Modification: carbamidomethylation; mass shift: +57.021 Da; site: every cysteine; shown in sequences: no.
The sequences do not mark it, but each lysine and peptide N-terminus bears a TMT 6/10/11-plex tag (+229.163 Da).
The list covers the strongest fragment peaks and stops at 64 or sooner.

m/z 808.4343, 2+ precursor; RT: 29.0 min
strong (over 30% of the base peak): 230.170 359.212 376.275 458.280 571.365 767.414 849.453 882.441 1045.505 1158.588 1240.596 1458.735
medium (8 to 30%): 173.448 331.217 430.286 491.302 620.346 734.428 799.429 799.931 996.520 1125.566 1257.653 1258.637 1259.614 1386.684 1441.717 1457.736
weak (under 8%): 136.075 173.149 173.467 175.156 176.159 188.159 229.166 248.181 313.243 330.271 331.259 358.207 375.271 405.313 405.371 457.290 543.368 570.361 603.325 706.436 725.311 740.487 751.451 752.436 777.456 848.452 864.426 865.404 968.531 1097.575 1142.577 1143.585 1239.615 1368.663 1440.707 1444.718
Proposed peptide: EVLYDFEDK, probability 0.99
Mods: only the fixed ones; Share of listed intensity explained: 77%; Backbone bonds with an ion: 8 of 8; Precursor neutral mass: 1614.854 Da
Identified fragments: 136.075: imm(Y), 230.170: intact tag, 331.217: a1, 359.212: b1, 376.275: y1, 430.286: a2, 458.280: b2, 491.302: y2, 543.368: a3, 571.365: b3, 620.346: y3, 706.436: a4, 734.428: b4, 767.414: y4, 799.429: prec-H2O++, 799.931: prec-H2O++ 13C, 849.453: b5, 864.426: y5-H2O, 882.441: y5, 968.531: a6, 996.520: b6, 1045.505: y6, 1097.575: a7, 1125.566: b7, 1158.588: y7, 1240.596: b8, 1257.653: y8

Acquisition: The sample was taken from Arabidopsis thaliana. Conditions of this sample: material: seedling. Protein digestion was performed with trypsin. Spectra were acquired by HCD fragmentation; the instrument was Q Exactive.